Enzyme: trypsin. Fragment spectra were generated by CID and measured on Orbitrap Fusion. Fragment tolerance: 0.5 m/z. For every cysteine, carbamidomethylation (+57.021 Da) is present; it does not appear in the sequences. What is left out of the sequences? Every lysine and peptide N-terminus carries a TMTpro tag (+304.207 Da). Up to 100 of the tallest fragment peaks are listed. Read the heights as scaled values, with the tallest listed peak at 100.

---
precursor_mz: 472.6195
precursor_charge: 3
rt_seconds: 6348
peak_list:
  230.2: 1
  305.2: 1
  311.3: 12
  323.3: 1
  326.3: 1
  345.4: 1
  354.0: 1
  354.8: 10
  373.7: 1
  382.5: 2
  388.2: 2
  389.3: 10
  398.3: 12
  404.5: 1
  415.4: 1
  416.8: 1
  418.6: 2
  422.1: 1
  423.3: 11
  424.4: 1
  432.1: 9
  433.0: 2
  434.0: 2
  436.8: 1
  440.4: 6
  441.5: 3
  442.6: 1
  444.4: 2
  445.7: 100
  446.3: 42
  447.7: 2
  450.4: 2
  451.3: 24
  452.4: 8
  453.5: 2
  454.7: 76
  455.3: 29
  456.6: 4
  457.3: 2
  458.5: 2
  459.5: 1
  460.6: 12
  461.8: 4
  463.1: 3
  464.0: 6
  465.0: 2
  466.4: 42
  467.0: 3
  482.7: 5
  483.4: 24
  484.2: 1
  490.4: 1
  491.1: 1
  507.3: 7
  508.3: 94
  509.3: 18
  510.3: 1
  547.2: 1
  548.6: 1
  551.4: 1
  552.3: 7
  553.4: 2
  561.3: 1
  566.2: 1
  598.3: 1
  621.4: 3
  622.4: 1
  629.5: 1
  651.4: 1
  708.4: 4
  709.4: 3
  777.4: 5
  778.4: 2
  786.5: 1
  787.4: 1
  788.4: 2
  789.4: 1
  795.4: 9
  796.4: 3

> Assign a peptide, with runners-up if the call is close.
GAAGFSIGK
Est. probability: 99%

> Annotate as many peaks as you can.
311.3 y3²⁺, 354.8 y4²⁺ or b5²⁺, 389.3 b6-H2O²⁺, 398.3 b6²⁺, 445.7 b7-H2O²⁺, 451.3 y1, 452.4 y1 isotope, 454.7 b7²⁺, 483.4 b8²⁺ or y7-H2O²⁺, 508.3 y2, 509.3 y2 isotope, 621.4 y3, 622.4 y3 isotope, 777.4 b6-H2O, 778.4 b6-H2O isotope, 795.4 b6, 796.4 b6 isotope

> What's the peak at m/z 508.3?
m/z 508.3 is labelled y2, which refers to the last 2 residues (GK), charge 1+.

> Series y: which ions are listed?
y1, y2 and y3.

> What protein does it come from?
Small ribosomal subunit protein uS5m (MRPS5, P82675), residues 252 to 260.

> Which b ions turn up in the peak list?
b6 and b7.